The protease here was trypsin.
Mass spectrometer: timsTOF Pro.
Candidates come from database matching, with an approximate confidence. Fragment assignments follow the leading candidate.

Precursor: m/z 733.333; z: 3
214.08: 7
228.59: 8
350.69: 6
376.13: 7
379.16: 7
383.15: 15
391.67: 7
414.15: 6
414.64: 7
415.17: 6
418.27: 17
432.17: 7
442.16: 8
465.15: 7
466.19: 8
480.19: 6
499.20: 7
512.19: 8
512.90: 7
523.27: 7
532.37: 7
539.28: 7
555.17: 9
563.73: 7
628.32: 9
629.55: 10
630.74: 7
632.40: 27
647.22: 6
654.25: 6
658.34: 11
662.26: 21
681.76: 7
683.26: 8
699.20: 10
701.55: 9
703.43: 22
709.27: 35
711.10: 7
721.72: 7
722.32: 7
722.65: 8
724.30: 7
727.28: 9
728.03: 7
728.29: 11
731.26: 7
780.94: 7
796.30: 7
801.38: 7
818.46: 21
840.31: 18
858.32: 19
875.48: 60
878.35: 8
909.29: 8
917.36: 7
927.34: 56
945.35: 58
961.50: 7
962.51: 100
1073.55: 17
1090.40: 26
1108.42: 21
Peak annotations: 962.51 is y10, 875.48 is y9, 945.35 is b8, 927.34 is b8-H2O, 709.27 is b6-H2O, 632.40 is y6, 1090.40 is b9-H2O, 703.43 is y7, 818.46 is y8, 1108.42 is b9, 662.26 is b11++, 858.32 is b7, 840.31 is b7-H2O, 418.27 is y4, 1073.55 is y11-NH3, 727.28 is b6, 466.19 is internal SYQS, 512.19 is b4, 681.76 is b12-H2O++, 917.36 is a8, 379.16 is internal SYQ
Peptide candidates: {"VDHC(cam)NTMSYQSGDATILASK": 0.99}
Explained intensity: 64%
Backbone bonds with an ion: 11 of 19
Protein match: Retinoic acid receptor responder protein 2 (A0A674B4N8)
Position in protein: 140-159
Stretches of unproven order: V1-C4, N5-T6, T15-I16, L17-K20